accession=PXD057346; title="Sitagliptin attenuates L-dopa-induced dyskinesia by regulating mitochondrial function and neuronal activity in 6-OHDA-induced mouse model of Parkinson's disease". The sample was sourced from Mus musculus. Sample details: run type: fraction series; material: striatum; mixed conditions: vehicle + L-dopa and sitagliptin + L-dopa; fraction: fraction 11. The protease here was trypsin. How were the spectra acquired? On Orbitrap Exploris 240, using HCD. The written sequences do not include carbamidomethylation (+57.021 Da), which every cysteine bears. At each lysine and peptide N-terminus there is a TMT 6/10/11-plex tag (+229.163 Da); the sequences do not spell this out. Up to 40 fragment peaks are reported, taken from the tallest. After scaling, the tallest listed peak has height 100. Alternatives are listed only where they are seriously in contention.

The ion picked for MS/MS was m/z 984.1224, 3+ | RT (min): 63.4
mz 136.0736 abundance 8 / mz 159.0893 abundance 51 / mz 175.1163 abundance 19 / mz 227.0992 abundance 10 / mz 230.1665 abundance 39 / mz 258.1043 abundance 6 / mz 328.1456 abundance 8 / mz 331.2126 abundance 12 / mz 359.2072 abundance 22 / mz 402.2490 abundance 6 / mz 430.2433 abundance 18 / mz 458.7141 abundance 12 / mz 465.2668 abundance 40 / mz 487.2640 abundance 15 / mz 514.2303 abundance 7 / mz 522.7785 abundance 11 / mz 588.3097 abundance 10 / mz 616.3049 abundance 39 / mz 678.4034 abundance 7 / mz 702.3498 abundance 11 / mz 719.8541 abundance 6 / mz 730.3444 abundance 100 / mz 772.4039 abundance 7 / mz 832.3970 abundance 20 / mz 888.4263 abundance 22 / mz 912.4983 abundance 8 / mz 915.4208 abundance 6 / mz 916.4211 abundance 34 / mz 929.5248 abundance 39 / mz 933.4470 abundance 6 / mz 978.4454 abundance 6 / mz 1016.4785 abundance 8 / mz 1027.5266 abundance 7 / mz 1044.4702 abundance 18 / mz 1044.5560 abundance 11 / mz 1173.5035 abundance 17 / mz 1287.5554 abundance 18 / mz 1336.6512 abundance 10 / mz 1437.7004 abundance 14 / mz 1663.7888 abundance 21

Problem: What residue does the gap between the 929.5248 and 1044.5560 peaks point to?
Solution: The residue mass of aspartate (D) is 115.0269, which matches the gap of 115.0312.

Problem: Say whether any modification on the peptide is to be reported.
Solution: Nope.

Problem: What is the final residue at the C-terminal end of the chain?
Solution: R (arginine).

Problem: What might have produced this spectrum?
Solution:
#1 EAGENWQENPETYEDSFYKR | 0.99

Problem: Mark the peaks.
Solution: imm. Y = 136.0736, imm. W = 159.0893, y1 = 175.1163, int PE = 227.0992, intact tag = 230.1665, int QE = 258.1043, int PET = 328.1456, a1 = 331.2126, b1 = 359.2072, a2 = 402.2490, b2 = 430.2433, y5++ = 465.2668, b3 = 487.2640, y6++ = 522.7785, a4 = 588.3097, b4 = 616.3049, y3-NH3 = 678.4034, a5 = 702.3498, b5 = 730.3444, y11++ = 832.3970, a6 = 888.4263, y5-NH3 = 912.4983, b6 = 916.4211, y5 = 929.5248, precursor-NH3+++ = 978.4454, a7 = 1016.4785, y6-NH3 = 1027.5266, b7 = 1044.4702, y6 = 1044.5560, b9 = 1287.5554, y8 = 1336.6512, y9 = 1437.7004, y11 = 1663.7888

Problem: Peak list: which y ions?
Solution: y1, y5, y6, y8, y9 and y11.

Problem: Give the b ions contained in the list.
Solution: b1, b2, b3, b4, b5, b6, b7 and b9.

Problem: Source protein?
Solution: Voltage-dependent calcium channel subunit alpha-2/delta-1 (Cacna2d1, O08532), residues 747 to 766.

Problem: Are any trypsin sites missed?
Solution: Count: 1. Location: after K19.